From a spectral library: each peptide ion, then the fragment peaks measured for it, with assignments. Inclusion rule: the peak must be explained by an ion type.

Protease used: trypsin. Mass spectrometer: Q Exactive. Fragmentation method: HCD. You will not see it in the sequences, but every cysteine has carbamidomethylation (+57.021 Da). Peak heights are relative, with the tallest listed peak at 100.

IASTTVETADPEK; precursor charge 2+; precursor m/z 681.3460
[1248.600]=38 y12
[1177.560]=87 y11
[1090.531]=30 y10
[989.481]=63 b10
[888.432]=58 y8
[789.363]=72 y7
[771.354]=12 y7-H2O
[660.321]=34 y6
[580.274]=6 y11-H2O++
[559.273]=15 y5
[488.237]=20 y4
[456.247]=10 b5-H2O
[373.209]=100 b4
[355.199]=17 b4-H2O
[276.155]=7 y2
[272.161]=16 b3
[258.145]=6 y2-H2O
[254.150]=8 b3-H2O
[231.098]=10 internal-ET
[229.119]=5 internal-VE
[227.103]=10 internal-PE
[203.103]=6 internal-TT
[201.124]=13 internal-TV
[189.087]=13 internal-ST
[185.129]=81 b2
[185.092]=7 internal-TT-H2O
[183.113]=5 internal-TV-H2O
[173.128]=7 internal-TV-CO
[171.076]=8 internal-ST-H2O
[159.077]=9 internal-AS
[157.134]=71 a2
[147.113]=20 y1
[130.087]=8 y1-NH3
[129.103]=14 y1-H2O
[102.055]=11 imm E
Match probability: 99%